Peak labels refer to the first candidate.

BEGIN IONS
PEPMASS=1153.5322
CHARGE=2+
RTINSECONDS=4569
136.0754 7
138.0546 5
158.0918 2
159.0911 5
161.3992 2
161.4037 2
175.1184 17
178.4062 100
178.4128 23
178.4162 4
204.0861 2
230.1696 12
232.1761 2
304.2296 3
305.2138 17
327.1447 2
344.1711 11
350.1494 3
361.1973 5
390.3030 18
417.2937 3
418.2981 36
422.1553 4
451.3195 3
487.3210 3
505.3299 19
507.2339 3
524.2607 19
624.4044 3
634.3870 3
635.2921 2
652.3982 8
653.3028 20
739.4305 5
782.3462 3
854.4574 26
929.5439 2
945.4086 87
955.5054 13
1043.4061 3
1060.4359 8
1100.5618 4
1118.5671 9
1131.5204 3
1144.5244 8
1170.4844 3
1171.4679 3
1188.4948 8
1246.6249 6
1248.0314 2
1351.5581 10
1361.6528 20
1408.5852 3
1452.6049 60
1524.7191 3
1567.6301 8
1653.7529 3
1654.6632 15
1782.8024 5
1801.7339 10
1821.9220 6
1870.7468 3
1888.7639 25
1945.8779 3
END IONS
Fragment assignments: 136.0754 [immonium Y], 158.0918 [y(1)-NH3+], 159.0911 [immonium W], 175.1184 [y(1)+], 305.2138 [cleaved tag], 344.1711 [y(2)-NH3+], 350.1494 [int(YW)], 361.1973 [y(2)+], 390.3030 [a(1)+], 418.2981 [b(1)+], 422.1553 [int(YEE)], 487.3210 [b(2)-H2O+], 505.3299 [b(2)+], 507.2339 [y(3)-NH3+], 524.2607 [y(3)+], 624.4044 [a(3)+], 634.3870 [b(3)-H2O+], 635.2921 [y(4)-H2O+], 652.3982 [b(3)+], 653.3028 [y(4)+], 739.4305 [b(4)+], 782.3462 [y(5)+], 854.4574 [b(5)+], 945.4086 [y(6)+], 955.5054 [b(6)+], 1043.4061 [y(7)-NH3+], 1060.4359 [y(7)+], 1100.5618 [b(7)-H2O+], 1118.5671 [b(7)+], 1144.5244 [parent-H2O++], 1170.4844 [y(8)-H2O+], 1171.4679 [y(8)-NH3+], 1188.4948 [y(8)+], 1246.6249 [b(8)+], 1351.5581 [y(9)+], 1361.6528 [b(9)+], 1452.6049 [y(10)+], 1524.7191 [b(10)+], 1567.6301 [y(11)+], 1653.7529 [b(11)+], 1654.6632 [y(12)+], 1782.8024 [b(12)+], 1801.7339 [y(13)+], 1870.7468 [y(14)-H2O+], 1888.7639 [y(14)+], 1945.8779 [b(13)+]
Putative peptide: [TMTpro]-LSFSDTYQDYEEYWR
Reliability: 99%
PTMs: a TMTpro tag on the N-terminus
Formula: C100[13C]7H145N21[15N]2O34
Mass error: -0.1 ppm
Bond coverage: 14 of 14
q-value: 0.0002
Protein: Probable ATP-dependent RNA helicase DDX20 (DDX20, Q9UHI6)
Stretches of unproven order: none

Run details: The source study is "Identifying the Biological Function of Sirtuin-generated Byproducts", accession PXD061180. Material from Homo sapiens was analysed. Conditions of this sample: strain: HCT116; material: cell lysate; extract: soluble fraction after 48-58 °C heat gradient; multiplexed treatments: water control, O-acetyl-ADP-ribose, ADP-ribose, nicotinamide, NAD, AMP (1 mM each). The proteins underwent trypsin digestion. Spectra were recorded on Orbitrap Fusion Lumos using HCD fragmentation.